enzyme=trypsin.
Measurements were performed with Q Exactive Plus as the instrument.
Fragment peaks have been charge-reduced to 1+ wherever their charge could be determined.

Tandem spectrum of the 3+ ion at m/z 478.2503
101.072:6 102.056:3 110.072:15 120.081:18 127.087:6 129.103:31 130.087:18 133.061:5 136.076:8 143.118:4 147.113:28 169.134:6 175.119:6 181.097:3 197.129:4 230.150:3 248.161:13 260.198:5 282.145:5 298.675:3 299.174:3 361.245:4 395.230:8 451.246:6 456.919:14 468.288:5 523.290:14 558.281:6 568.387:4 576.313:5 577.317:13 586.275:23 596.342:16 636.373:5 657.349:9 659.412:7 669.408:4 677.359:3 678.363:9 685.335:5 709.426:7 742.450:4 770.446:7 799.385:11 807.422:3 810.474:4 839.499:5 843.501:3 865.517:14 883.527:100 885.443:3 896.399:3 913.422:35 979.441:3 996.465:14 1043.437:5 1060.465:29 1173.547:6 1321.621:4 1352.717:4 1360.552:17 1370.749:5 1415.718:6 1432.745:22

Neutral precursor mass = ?
M = (m/z − 1.00728) × 3 = 1431.729 Da.

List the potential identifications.
HRYEVNNM[Oxidation]LLK 0.99

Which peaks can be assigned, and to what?
imm. E: 102.056
imm. H: 110.072
y1-H2O: 129.103
y1-NH3: 130.087
imm. Y: 136.076
y1: 147.113
y2: 260.198
precursor-CH4SO(3+): 456.919
a4: 558.281
b4: 586.275
b6: 799.385
b7-NH3: 896.399
b7: 913.422
b8-CH4SO: 996.465
b8-NH3: 1043.437
b8: 1060.465
b9: 1173.547
precursor: 1432.745

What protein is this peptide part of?
CTP synthase (pyrG, A0A155Z004), residues 469 to 479 (shared; other genes: 1).

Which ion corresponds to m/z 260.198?
The peak at m/z 260.198 is y2: the last 2 residues (LK), charge 1+.

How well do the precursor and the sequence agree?
m/z calculated: 478.2504. Resulting error: -0.1 ppm.

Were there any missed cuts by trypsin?
Yes, 1: after R2.